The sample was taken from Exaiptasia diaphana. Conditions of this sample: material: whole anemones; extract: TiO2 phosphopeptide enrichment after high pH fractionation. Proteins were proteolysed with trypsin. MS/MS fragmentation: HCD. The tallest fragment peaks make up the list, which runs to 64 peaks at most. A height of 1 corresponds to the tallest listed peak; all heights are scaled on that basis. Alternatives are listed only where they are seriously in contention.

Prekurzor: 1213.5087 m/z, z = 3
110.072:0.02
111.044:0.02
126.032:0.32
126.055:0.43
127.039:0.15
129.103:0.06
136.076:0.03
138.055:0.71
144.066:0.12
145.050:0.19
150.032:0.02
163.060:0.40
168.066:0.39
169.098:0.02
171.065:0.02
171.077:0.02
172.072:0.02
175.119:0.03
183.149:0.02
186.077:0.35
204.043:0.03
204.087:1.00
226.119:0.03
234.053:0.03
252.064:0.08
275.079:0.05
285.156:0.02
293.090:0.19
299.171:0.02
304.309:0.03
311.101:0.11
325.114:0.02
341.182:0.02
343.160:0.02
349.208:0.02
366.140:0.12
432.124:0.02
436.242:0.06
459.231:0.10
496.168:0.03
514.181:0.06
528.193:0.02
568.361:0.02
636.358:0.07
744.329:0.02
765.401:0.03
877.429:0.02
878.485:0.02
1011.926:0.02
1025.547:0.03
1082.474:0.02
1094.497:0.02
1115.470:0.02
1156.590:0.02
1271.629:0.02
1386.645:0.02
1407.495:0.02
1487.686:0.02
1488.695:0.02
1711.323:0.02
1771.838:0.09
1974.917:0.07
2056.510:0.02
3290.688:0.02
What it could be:
1) GN[Glycan:HexNAc6Hex4]LTDDMFLESISTTK [high]
Formula: C147H240N24O79S
Monoisotopic mass: 3637.5221 Da
Explained intensity: 55%
Cleavages seen: 11 of 15
Observed mass: 3637.504 Da
Order taken from the database: G1-N2, S11-I12, T14-K16
Marked peaks:
204.09,HexNAc oxonium
138.06,HexNAc fragment oxonium
168.07,HexNAc-2H2O oxonium
186.08,HexNAc-H2O oxonium
144.07,HexNAc fragment oxonium
366.14,HexHexNAc oxonium
1771.84,Y0
636.36,y6
1974.92,Y1
436.24,y4
129.10,y1-H2O
765.40,y7
1025.55,y9
285.16,b3
528.19,Hex2HexNAc oxonium
878.49,y8
1156.59,y10
1488.70,y13 M+1
1487.69,y13
1271.63,y11
172.07,b2
1386.65,y12
349.21,y3